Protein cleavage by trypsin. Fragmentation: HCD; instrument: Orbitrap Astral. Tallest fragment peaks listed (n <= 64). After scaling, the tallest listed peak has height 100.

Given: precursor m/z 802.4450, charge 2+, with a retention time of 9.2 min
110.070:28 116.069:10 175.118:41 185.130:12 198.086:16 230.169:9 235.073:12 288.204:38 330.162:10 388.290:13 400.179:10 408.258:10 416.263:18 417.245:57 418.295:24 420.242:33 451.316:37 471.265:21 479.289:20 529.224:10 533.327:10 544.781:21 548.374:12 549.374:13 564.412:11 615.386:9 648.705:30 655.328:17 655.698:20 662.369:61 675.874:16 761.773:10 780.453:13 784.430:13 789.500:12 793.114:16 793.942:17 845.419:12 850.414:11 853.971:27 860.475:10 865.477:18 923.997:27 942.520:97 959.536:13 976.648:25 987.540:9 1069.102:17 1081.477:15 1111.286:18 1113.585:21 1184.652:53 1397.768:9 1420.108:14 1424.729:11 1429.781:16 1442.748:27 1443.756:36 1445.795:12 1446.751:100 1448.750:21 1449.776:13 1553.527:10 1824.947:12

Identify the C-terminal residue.
Arginine, written R.

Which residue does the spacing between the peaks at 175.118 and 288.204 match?
The gap is 113.086, which matches leucine or isoleucine (L/I), residue mass 113.084.

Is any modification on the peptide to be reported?
Yes, record a TMTpro tag on the N-terminus.

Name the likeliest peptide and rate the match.
[TMTpro]-DLEPTVIDEIR (99%)

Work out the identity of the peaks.
175.118 -> y(1) | 288.204 -> y(2) | 417.245 -> y(3) | 942.520 -> y(8) | 1184.652 -> y(10) | 420.242 -> b(1) | 533.327 -> b(2) | 662.369 -> b(3) | 860.475 -> b(5) | 959.536 -> b(6) | 1429.781 -> b(10) | 793.942 -> parent-NH3++ | 655.328 -> int PTVIDE

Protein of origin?
Tubulin alpha-4A chain (TUBA4A, P68366), residues 69 to 79.

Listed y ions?
y1, y2, y3, y8 and y10.

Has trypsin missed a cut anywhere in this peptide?
No missed cleavages.

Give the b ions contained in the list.
b1, b2, b3, b5, b6 and b10.